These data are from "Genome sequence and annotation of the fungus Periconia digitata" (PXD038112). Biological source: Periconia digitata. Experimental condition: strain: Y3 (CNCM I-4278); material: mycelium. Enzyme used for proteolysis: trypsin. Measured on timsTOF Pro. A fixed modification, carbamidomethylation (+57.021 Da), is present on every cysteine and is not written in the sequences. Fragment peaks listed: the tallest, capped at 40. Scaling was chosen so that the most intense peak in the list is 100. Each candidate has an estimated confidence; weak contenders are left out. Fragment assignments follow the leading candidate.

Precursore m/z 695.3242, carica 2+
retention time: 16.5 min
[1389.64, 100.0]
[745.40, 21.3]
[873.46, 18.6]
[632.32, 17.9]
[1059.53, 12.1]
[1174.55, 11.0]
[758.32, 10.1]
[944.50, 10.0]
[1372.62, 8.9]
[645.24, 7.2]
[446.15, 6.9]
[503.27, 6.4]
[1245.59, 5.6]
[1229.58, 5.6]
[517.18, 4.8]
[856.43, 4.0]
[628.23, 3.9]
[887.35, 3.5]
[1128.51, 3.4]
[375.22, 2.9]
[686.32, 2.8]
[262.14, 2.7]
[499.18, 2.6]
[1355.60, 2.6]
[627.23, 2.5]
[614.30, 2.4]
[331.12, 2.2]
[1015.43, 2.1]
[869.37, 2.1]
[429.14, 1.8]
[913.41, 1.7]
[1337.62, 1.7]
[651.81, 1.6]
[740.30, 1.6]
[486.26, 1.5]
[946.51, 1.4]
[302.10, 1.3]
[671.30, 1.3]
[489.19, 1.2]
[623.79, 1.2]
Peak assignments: 262.14 y2 +DK | 375.22 y3 +I | 503.27 y4 +Q | 632.32 y5 +E | 745.40 y6 +I | 873.46 y7 +Q | 944.50 y8 +A | 1059.53 y9 +D | 1174.55 y10 +D | 1245.59 y11 +A | 651.81 y12++ +G | 331.12 b4 | 446.15 b5 +D | 517.18 b6 +A | 645.24 b7 +Q | 758.32 b8 +I | 887.35 b9 +E | 1015.43 b10 +Q | 1128.51 b11 +I | 486.26 y4-NH3 | 856.43 y7-NH3 | 614.30 y11-H2O++ | 499.18 b6-H2O | 627.23 b7-H2O | 628.23 b7-NH3 | 740.30 b8-H2O | 869.37 b9-H2O | 489.19 a6 | 686.32 p-H2O++ | 1389.64 p
Putative peptide: SGADDAQIEQIDK (99%)
Modified residues: none | Formula: C56H92N16O25 | Calculated monoisotopic mass: 1388.6420 Da | Cleavages seen: 11 of 12 | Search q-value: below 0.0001 | Protein: Protein transport protein SEC31 (PDIGIT_LOCUS12318, A0A9W4XVD1)